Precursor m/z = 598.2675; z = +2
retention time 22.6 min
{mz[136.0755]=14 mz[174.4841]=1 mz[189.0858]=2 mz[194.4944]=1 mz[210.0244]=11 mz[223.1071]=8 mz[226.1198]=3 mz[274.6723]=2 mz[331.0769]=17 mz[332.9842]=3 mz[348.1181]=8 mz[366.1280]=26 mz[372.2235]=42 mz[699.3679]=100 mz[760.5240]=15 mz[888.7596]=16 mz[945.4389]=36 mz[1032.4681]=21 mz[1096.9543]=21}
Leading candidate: YSDMPTEPQK
Confidence in the match: near certain
Mods: none | Formula: C51H78N12O19S | Precursor mass error: -1.9 ppm | Bond coverage: 5 of 9 | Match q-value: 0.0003 | From protein: Peptide ABC transporter, substrate-binding protein (CMN_02153, A0AAI9EJS1) | Location: 249-258 | Observed mass: 1194.520 Da | Order not shown by the fragments: P5-E7, P8-K10
Peak assignments: 136.0755 [imm(Y)], 223.1071 [a(2)], 226.1198 [internal PQ], 348.1181 [b(3)-H2O], 366.1280 [b(3)], 372.2235 [y(3)], 699.3679 [y(6)], 945.4389 [y(8)], 1032.4681 [y(9)]

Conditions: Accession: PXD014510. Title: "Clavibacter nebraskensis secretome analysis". The biological source of the sample is Clavibacter nebraskensis NCPPB 2581. Recorded for this sample: material: bacterial secretome; strain: DOAB232 (weakly aggressive); medium: tomato xylem sap (non-host). Enzyme used for proteolysis: trypsin. The instrument in this experiment was Q Exactive.